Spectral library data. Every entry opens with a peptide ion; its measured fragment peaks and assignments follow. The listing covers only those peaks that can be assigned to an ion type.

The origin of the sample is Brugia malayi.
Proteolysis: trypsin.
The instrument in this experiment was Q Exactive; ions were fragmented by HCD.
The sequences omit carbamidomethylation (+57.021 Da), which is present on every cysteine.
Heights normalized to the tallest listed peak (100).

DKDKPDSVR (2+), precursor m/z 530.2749
112.087: 9 immonium R-NH3 / 158.092: 19 y1-NH3 / 175.119: 62 y1 /
213.086: 15 int PD / 226.118: 52 b2-H2O / 244.128: 23 b2 /
282.108: 9 int PDS-H2O / 300.118: 17 int PDS / 341.145: 11 b3-H2O /
359.155: 21 b3 / 361.218: 63 y3 / 472.761: 18 y8 2+ /
521.268: 15 precursor-H2O 2+ / 573.298: 100 y5 / 701.392: 34 y6 /
816.420: 36 y7
Confidence in the match: 99%

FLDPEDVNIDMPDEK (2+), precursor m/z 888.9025
102.055: 10 immonium E / 120.080: 100 immonium F / 129.102: 15 y1-H2O /
130.086: 8 y1-NH3 / 147.112: 9 y1 / 185.091: 13 int DP-CO /
199.107: 17 int PE-CO / 213.086: 22 int DP / 227.101: 13 int PE /
233.164: 41 a2 / 245.076: 8 int ED / 258.143: 22 y2-H2O /
261.158: 15 b2 / 276.154: 20 y2 / 342.128: 51 int DPE /
376.185: 17 b3 / 441.195: 7 int PEDV / 457.154: 10 int DPED /
488.233: 43 y4 / 619.272: 19 y5 / 701.310: 30 y12 2+ /
734.299: 14 y6 / 758.823: 9 y13 2+ / 961.424: 11 y8 /
1175.519: 6 y10 / 1401.613: 13 y12 / 1516.643: 6 y13
Confidence in the match: 99%